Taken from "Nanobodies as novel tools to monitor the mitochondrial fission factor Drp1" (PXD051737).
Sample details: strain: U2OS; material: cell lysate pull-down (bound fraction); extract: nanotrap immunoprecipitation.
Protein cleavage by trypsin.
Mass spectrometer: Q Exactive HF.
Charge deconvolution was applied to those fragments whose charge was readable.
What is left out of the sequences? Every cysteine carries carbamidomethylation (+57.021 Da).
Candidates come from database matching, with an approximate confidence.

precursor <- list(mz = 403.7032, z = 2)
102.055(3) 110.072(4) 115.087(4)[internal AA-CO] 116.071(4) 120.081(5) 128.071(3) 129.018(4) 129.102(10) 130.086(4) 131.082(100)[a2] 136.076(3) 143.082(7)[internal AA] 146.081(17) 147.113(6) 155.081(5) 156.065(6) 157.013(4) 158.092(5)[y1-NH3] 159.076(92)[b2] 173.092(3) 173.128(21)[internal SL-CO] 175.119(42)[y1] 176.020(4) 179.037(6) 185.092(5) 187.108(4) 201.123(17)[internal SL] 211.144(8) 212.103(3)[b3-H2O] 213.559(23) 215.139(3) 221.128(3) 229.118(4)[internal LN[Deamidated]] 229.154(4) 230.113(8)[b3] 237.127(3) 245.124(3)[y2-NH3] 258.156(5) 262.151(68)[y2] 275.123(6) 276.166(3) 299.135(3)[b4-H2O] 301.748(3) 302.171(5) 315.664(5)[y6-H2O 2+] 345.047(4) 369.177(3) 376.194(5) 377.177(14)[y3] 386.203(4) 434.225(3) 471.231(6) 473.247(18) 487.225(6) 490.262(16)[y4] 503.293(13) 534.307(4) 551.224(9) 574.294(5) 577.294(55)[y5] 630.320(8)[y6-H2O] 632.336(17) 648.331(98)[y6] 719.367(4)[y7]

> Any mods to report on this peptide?
Yes, it has deamidation on N6.

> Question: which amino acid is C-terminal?
Residue: arginine (R).

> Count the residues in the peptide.
Residue count: 8.

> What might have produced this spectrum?
SAASLN[Deamidated]SR
Chance of being right: 99%
Competing matches: n/a

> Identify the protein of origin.
Serine protease 1 (PRSS1, P00760, Bos taurus), residues 115 to 122.

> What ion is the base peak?
m/z 131.082 corresponds to a2, i.e. the first 2 residues (SA), charge 1+, minus CO.